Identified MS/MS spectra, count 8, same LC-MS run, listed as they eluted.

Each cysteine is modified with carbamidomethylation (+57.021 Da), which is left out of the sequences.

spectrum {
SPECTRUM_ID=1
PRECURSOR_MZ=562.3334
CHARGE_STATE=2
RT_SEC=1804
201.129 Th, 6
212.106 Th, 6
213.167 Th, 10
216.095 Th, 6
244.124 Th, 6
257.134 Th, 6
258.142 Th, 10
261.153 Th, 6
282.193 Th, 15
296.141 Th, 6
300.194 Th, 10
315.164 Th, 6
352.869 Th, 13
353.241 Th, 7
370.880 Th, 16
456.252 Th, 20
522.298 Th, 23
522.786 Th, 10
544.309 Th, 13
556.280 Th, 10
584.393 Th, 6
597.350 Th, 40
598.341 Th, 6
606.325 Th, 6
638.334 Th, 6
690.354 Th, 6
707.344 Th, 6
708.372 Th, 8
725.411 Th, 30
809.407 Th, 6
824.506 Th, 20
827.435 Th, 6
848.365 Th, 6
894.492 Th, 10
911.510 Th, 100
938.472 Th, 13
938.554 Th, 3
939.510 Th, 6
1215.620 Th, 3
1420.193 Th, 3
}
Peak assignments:
y5	597.350
y6 +Q	725.411
y8 +SV	911.510
y8++	456.252
b3 +VLS	300.194
y6-NH3	708.372
y8-NH3	894.492
Ranking:
  VLSVQSHVVR - 90%
Precursor error: +1.2 ppm; Order not fixed by the main ion series: V1-L2, S6-R10

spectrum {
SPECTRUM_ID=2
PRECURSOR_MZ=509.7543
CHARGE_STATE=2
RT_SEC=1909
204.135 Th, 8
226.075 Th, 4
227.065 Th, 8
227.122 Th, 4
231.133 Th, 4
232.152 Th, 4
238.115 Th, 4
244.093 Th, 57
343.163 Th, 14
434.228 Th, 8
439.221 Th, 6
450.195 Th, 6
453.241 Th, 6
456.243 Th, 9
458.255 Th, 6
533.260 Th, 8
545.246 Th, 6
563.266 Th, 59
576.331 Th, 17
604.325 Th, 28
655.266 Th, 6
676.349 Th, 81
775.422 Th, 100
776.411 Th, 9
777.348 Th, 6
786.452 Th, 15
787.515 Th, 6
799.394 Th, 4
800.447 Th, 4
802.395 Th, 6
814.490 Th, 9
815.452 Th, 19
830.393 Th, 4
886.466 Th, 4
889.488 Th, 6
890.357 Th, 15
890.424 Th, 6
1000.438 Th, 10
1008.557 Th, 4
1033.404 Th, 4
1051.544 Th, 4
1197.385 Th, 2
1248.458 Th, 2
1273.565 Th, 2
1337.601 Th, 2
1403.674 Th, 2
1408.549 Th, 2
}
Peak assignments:
y3 +MQR	434.228
y4 +E	563.266
y5 +I	676.349
y6 +V	775.422
b2 +DQ	244.093
b3 +V	343.163
b4 +I	456.243
y4-H2O	545.246
y7-NH3	886.466
b2-NH3	227.065
b4-NH3	439.221
Ranking:
  DQVIEMQR - 90%
Precursor error: +2.7 ppm; Order not fixed by the main ion series: D1-Q2, M6-R8

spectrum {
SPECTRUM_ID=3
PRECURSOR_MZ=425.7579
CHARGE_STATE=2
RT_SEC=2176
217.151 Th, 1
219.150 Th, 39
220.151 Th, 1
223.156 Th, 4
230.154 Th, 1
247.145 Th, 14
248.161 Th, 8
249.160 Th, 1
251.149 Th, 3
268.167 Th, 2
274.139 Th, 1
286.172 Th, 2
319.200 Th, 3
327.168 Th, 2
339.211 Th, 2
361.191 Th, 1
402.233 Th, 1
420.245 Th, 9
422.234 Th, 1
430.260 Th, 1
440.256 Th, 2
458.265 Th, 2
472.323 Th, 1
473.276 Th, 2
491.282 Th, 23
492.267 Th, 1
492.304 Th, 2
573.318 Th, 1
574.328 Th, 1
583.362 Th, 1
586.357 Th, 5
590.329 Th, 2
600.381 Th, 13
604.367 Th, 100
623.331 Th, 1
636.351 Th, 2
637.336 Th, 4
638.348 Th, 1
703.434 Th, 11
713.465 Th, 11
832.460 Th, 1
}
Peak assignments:
y2 +TK	248.161
y3 +A	319.200
y4 +T	420.245
y5 +A	491.282
y6 +I	604.367
y7 +V	703.434
b2 +FV	247.145
y4-H2O	402.233
y5-H2O	473.276
y6-H2O	586.357
a2	219.150
int. TAT	274.139
a2 13C	220.151
Ranking:
  FVIATATK - 99%
Precursor error: +6.2 ppm; Order not fixed by the main ion series: T7-K8

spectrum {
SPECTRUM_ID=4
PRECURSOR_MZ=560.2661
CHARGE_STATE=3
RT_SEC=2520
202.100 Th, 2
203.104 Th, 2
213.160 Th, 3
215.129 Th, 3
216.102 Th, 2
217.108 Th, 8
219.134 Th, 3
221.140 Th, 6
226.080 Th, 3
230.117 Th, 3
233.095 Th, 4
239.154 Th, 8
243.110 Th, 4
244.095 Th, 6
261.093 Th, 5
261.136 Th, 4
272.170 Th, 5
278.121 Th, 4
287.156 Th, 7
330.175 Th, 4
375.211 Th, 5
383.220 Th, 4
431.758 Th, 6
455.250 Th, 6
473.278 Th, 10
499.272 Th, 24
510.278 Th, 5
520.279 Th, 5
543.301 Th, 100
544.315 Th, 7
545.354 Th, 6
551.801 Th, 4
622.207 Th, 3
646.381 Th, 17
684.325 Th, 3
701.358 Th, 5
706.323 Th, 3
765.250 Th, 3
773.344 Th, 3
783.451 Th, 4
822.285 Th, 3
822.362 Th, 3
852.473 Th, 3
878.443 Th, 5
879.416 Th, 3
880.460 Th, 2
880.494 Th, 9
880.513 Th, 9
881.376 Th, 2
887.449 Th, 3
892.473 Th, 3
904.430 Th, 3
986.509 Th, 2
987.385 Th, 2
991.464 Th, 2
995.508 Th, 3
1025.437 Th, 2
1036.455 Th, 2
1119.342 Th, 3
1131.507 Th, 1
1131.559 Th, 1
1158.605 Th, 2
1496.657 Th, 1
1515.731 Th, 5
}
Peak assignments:
y6	646.381
y7 +H	783.451
y8 +P	880.494
y9 +D	995.508
y10 +Y	1158.605
y13 +NNE	1515.731
y4-NH3++	215.129
y7-H2O++	383.220
Ranking:
  YNNEYDPHTVLSAR - 90%
Precursor error: +1.1 ppm; Order not fixed by the main ion series: N2-E4, T9-R14

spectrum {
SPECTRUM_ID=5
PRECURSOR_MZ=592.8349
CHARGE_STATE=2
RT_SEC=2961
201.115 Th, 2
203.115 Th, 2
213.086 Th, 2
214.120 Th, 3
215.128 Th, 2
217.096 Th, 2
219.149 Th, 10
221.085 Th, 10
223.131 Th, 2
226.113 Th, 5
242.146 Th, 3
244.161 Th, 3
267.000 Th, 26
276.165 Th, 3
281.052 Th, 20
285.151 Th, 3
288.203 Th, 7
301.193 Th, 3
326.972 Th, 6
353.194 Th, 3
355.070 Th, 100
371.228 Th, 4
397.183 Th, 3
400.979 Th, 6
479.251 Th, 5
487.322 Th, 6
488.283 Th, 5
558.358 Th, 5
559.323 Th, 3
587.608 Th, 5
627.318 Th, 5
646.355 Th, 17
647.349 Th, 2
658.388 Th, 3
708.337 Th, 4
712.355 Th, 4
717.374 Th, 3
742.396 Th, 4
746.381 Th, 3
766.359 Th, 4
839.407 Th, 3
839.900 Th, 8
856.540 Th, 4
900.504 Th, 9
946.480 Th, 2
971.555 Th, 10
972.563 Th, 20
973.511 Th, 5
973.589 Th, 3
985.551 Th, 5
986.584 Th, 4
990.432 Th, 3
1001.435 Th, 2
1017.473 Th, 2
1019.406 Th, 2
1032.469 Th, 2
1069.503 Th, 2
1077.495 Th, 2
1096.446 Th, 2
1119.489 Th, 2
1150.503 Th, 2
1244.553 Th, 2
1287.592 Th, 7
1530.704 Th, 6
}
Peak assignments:
y4	487.322
y5 +A	558.358
y8 +DNL	900.504
y9 +A	971.555
b2 +NV	214.120
b3 +A	285.151
b6 +DNL	627.318
y3-NH3	371.228
Ranking:
  NVADNLAVQLK - 90%
Precursor error: -0.7 ppm; Order not fixed by the main ion series: N1-V2, D4-L6, V8-K11

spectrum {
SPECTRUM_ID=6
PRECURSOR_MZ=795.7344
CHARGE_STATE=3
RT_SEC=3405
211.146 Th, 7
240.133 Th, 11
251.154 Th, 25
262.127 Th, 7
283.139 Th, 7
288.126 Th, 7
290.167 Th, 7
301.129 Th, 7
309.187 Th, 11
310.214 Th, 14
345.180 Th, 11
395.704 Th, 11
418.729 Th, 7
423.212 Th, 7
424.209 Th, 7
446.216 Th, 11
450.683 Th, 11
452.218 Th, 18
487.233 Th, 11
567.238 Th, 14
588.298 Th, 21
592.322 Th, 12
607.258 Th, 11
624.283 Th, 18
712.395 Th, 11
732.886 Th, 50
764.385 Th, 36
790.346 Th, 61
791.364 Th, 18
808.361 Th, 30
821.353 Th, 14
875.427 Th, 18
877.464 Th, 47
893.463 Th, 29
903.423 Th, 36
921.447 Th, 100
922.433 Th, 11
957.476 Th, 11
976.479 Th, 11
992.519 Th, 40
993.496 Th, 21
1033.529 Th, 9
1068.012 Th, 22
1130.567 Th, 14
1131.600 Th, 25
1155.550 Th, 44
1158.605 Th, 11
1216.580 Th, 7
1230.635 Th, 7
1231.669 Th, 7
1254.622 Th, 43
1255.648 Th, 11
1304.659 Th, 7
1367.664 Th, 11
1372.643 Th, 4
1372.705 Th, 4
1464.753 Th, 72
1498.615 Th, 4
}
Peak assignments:
y5	592.322
y7 +GD	764.385
y8 +L	877.464
y10 +YD	1155.550
y11 +V	1254.622
y13 +PI	1464.753
y13++	732.886
y20++	1068.012
b2 +HL	251.154
b6	624.283
b8 +PS	808.361
b9 +I	921.447
b11 +PI	1131.600
b12 +V	1230.635
y4-H2O	446.216
y6-H2O++	345.180
b6-NH3	607.258
b8-H2O	790.346
b9-H2O	903.423
b9-H2O++	452.218
int. IP	211.146
int. PIV	310.214
Ranking:
  HLSDNGPSIPIVYDLGDKESTK - 90%
Precursor error: -1.9 ppm; Order not fixed by the main ion series: H1-L2, S3-G6, P7-S8, P10-I11, Y13-D14, G16-D17, K18-K22

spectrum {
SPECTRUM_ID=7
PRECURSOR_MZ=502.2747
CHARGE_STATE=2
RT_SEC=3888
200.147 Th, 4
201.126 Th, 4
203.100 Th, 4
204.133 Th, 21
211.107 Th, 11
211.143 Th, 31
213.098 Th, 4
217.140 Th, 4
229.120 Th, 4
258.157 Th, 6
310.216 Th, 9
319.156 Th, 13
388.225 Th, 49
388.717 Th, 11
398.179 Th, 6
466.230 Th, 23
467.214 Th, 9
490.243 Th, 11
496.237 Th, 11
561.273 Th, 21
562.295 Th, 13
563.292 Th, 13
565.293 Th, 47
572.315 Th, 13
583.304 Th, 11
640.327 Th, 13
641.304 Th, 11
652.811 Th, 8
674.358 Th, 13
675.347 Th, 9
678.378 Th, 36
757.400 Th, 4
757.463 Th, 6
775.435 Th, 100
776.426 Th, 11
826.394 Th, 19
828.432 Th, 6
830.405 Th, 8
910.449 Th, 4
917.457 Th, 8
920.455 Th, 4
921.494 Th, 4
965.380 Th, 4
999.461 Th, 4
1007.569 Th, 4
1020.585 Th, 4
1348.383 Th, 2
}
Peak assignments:
y2 +GK	204.133
y3 +D	319.156
y4 +F	466.230
y5 +V	565.293
y6 +L	678.378
y7 +P	775.435
y7++	388.225
b2 +(+42.01)-SV	229.120
b2-H2O	211.107
a2	201.126
int. PL	211.143
Ranking:
  (+42.01)-SVPLVFDGK - 99%
Precursor error: -3.7 ppm; Order not fixed by the main ion series: S1-V2, G8-K9

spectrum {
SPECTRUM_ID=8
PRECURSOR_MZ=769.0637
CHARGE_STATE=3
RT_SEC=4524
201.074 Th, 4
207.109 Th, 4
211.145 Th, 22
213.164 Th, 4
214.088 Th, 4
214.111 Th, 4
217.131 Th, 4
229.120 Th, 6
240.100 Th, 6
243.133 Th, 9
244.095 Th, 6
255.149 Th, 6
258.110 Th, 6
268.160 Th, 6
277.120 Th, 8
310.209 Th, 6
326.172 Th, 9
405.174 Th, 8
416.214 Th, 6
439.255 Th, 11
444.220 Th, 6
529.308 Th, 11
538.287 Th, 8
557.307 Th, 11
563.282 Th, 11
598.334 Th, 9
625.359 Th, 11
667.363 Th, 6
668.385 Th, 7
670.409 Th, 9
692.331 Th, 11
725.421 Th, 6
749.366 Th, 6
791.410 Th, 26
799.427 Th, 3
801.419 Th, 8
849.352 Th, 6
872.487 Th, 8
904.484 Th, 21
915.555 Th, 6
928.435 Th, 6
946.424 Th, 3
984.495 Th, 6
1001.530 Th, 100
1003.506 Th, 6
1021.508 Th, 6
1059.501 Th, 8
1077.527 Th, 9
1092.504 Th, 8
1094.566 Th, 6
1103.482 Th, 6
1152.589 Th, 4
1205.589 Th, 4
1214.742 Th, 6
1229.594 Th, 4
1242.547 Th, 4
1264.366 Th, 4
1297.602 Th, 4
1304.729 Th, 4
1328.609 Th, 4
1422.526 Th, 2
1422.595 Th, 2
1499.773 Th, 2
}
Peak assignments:
y5	563.282
y6 +E	692.331
y8 +LV	904.484
y9 +P	1001.530
b8	801.419
b10 +FE	1077.527
b11 +Q	1205.589
y9-NH3	984.495
int. DGA	244.095
int. PLVE	439.255
int. PLVEID	667.363
Ranking:
  LLSDGALMFEQVPLVEIDGMK - 90%
Precursor error: -2.3 ppm; Order not fixed by the main ion series: L1-M8, F9-E10, L14-V15, I17-K21

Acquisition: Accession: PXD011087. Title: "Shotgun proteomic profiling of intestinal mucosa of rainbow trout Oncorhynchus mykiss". The sample derives from Oncorhynchus mykiss. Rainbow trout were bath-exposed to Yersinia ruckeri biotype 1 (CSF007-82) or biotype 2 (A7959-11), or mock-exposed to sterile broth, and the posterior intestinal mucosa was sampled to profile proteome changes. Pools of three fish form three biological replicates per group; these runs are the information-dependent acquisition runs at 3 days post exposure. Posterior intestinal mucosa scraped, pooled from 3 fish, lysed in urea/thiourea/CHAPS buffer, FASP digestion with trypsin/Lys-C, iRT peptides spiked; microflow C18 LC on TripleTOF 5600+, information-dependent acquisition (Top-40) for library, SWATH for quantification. Conditions of this sample: material: posterior intestinal mucosa; treatment: Yersinia ruckeri biotype 2 (A7959-11) bath exposure; time: 3 days post exposure; extract: FASP tryptic digest. Proteins were digested with trypsin. Instrument = TripleTOF 5600.